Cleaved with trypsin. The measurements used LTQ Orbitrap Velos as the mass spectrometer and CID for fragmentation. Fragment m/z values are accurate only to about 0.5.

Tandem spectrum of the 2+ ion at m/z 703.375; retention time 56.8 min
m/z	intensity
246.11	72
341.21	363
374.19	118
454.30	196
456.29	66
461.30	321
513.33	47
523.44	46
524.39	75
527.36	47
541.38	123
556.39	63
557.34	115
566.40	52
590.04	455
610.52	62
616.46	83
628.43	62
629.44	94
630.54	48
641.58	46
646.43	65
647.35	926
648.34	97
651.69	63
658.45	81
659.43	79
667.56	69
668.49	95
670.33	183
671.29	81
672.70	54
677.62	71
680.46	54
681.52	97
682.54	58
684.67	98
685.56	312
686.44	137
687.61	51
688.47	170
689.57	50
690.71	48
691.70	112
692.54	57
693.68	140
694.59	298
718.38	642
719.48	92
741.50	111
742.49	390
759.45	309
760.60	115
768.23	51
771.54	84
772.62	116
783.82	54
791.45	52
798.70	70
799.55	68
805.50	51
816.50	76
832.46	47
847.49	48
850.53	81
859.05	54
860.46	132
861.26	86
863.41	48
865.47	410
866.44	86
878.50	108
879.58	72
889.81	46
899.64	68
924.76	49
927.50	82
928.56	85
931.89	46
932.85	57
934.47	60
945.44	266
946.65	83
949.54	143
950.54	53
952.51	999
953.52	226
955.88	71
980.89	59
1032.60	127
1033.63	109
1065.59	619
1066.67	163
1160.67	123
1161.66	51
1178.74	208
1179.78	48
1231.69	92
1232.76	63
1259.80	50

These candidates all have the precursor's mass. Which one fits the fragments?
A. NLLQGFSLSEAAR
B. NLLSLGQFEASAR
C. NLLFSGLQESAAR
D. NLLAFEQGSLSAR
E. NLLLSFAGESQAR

Option E. Number of matched b and y ions: 9 for A, 11 for B, 8 for C, 12 for D and 21 for E.

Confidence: near certain, 99%
Marked peaks:
246.11	y(2)
341.21	b(3)
374.19	y(3)
454.30	b(4)
461.30	y(4)
513.33	a(5)
523.44	b(5)-H2O
524.39	b(5)-NH3
541.38	b(5)
590.04	y(11) 2+
646.43	y(12) 2+
647.35	y(6)
648.34	y(6) isotope
688.47	b(6)
689.57	b(6) isotope
694.59	precursor-H2O 2+
718.38	y(7)
719.48	y(7) isotope
741.50	b(7)-H2O
742.49	b(7)-NH3
759.45	b(7)
760.60	b(7) isotope
816.50	b(8)
847.49	y(8)-H2O
865.47	y(8)
866.44	y(8) isotope
927.50	b(9)-H2O
928.56	b(9)-NH3
934.47	y(9)-H2O
945.44	b(9)
952.51	y(9)
953.52	y(9) isotope
1032.60	b(10)
1065.59	y(10)
1066.67	y(10) isotope
1160.67	b(11)
1178.74	y(11)
1179.78	y(11) isotope
1231.69	b(12)
1232.76	b(12) isotope